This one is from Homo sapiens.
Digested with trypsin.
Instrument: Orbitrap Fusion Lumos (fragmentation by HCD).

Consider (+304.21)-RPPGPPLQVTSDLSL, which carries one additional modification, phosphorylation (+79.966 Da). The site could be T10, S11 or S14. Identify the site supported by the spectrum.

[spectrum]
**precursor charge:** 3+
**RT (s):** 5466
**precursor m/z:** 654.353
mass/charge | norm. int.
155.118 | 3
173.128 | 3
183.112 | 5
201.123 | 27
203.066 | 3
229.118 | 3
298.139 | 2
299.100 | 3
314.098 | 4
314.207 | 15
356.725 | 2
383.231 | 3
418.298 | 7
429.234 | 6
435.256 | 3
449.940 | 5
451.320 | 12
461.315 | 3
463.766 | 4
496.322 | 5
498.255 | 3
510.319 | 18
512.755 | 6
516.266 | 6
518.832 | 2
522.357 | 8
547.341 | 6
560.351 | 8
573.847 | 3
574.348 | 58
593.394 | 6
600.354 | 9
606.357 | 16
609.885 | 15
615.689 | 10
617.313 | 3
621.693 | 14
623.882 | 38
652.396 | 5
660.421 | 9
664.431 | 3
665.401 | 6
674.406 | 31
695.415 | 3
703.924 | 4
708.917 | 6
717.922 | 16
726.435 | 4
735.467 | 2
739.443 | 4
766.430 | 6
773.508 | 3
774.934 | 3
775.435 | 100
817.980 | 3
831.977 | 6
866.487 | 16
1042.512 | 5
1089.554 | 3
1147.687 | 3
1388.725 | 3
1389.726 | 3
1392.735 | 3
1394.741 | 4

The site that agrees with b11 2+ at 717.922, b12 2+ at 775.435 and b13 2+ at 831.977 is S14 and not S11. Ion evidence (b10 2+ at 674.406, b11 2+ at 717.922 and b12 2+ at 775.435) fits S14, not T10. With the modification at S14, the peptide reads (+304.21)-RPPGPPLQVTSDLS(+79.97)L.

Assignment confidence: high, 99%
What each peak is: 775.435 b12 2+, 574.348 b8 2+, 623.882 b9 2+, 674.406 b10 2+, 201.123 y2-H3PO4, 510.319 b7 2+, 717.922 b11 2+, 866.487 b14-H3PO4 2+, 314.207 y3-H3PO4, 621.693 prec-H3PO4 3+, 708.917 b11-H2O 2+, 831.977 b13 2+, 665.401 b10-H2O 2+, 766.430 b12-H2O 2+, 516.266 y5-H3PO4, 429.234 y4-H3PO4, 461.315 b1, 617.313 y6-H3PO4, 203.066 internal-SD, 229.118 internal-DL, 1147.687 b8, 299.100 y2, 695.415 b4-NH3, 356.725 b4 2+